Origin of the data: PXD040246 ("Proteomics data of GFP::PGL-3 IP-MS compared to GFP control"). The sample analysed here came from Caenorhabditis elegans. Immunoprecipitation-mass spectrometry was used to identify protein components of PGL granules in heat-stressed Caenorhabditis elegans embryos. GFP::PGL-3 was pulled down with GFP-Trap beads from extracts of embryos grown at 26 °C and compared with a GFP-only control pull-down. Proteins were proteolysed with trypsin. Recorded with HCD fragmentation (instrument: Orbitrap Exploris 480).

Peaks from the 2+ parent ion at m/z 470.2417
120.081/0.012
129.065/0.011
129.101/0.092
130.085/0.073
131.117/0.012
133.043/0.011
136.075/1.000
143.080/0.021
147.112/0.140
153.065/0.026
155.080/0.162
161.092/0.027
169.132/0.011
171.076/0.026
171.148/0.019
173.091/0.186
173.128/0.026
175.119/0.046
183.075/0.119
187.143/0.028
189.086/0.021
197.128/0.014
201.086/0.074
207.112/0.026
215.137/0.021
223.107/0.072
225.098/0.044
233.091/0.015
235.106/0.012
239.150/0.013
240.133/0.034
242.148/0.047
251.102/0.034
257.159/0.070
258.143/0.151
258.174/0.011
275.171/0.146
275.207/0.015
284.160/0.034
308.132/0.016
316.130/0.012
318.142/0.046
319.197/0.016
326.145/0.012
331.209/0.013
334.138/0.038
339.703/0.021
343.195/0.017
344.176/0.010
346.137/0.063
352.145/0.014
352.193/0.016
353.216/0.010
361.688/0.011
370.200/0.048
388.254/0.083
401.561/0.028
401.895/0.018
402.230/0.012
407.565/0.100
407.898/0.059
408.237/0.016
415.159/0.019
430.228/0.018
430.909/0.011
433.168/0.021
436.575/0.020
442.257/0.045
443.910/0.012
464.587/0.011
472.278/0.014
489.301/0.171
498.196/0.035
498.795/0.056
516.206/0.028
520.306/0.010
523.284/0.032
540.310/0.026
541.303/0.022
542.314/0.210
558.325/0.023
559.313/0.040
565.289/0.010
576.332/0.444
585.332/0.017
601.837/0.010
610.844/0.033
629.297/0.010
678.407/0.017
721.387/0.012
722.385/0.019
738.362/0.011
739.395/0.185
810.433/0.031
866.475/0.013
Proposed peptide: EAYSTIQK [0.99]
Modifications: none
Elemental formula: C41H66N10O15
Monoisotopic mass: 938.4709 Da
Precursor error: -2.2 ppm
Backbone bonds with an ion: 7 of 7
Species: Caenorhabditis elegans
Neutral mass: 938.469 Da
Matched peaks: 136.075: immonium Y, 576.332: y5, 173.091: a2, 739.395: y6, 489.301: y4, 258.143: y2-NH3, 275.171: y2, 147.112: y1, 183.075: b2-H2O, 129.101: y1-H2O, 388.254: y3, 201.086: b2, 130.085: y1-NH3, 223.107: internal-YS-CO, 257.159: y2-H2O, 346.137: b3-H2O, 370.200: y6++, 242.148: internal-IQ, 251.102: internal-YS, 810.433: y7, 187.143: internal-TI-CO, 161.092: internal-ST-CO, 171.076: internal-ST-H2O, 207.112: internal-AY-CO, 558.325: y5-H2O, 215.137: internal-TI, 433.168: b4-H2O, 189.086: internal-ST, 430.228: internal-STIQ, 343.195: internal-TIQ, 233.091: internal-YS-H2O, 197.128: internal-TI-H2O, 472.278: y4-NH3, 235.106: internal-AY, 721.387: y6-H2O, 361.688: y6-NH3++